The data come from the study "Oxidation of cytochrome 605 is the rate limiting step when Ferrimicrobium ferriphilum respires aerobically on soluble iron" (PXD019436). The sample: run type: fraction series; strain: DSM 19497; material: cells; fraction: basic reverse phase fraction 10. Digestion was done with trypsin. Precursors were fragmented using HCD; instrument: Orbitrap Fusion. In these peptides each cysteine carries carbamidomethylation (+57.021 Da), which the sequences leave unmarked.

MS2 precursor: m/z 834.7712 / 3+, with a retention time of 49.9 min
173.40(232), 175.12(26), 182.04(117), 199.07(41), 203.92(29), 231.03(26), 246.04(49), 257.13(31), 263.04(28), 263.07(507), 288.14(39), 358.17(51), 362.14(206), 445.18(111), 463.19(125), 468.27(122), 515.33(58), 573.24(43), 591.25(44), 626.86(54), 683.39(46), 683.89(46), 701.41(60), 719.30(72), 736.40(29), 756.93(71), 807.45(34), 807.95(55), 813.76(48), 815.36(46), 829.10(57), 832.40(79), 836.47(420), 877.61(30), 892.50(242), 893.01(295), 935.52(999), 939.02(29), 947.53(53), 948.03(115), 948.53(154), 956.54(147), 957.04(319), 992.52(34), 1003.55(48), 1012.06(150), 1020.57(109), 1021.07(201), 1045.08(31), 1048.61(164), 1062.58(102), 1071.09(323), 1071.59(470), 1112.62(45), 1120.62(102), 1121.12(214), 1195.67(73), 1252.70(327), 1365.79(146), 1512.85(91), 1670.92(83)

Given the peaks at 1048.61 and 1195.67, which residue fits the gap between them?
A residue mass of 147.07, that of phenylalanine (F), matches the observed gap of 147.06.

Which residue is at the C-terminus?
Arginine, R.

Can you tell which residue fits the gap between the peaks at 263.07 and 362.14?
Between the peaks lies a gap of 99.07, matching valine (V), for which the residue mass is 99.07.

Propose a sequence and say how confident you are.
DM[+15.9949]VTQQLGTFLGFIPHWNIIR
Assignment confidence: 99%

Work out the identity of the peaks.
175.12 [y1], 199.07 [b2-CH4SO], 257.13 [internal QQ], 263.07 [b2], 358.17 [internal TQQ], 362.14 [b3], 445.18 [b4-H2O], 463.19 [b4], 468.27 [y7++], 515.33 [y4], 573.24 [b5-H2O], 591.25 [b5], 626.86 [y10++], 683.39 [y11++], 683.89 [y11++ isotope], 701.41 [y5], 719.30 [b6], 756.93 [y12++], 807.45 [y13++], 807.95 [y13++ isotope], 815.36 [b7-NH3], 829.10 [parent-NH3+++], 832.40 [b7], 892.50 [y15++], 893.01 [y15++ isotope], 935.52 [y7], 947.53 [y16-H2O++], 948.03 [y16-NH3++], 948.53 [y16-NH3++ isotope], 956.54 [y16++], 957.04 [y16++ isotope], 1012.06 [y17-NH3++], 1020.57 [y17++], 1021.07 [y17++ isotope], 1048.61 [y8], 1062.58 [y18-NH3++], 1071.09 [y18++], 1071.59 [y18++ isotope], 1120.62 [y19++], 1121.12 [y19++ isotope], 1195.67 [y9], 1252.70 [y10], 1365.79 [y11], 1512.85 [y12], 1670.92 [y14]

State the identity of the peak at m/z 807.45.
Assignment for m/z 807.45: y13++, i.e. the last 13 residues (TFLGFIPHWNIIR), charge 2+.

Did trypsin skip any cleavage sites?
The peptide contains none.

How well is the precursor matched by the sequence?
Error +1.1 ppm vs. calculated m/z 834.7703.

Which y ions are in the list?
y1, y4, y5, y7, y8, y9, y10, y11, y12, y13, y14, y15, y16, y17, y18 and y19.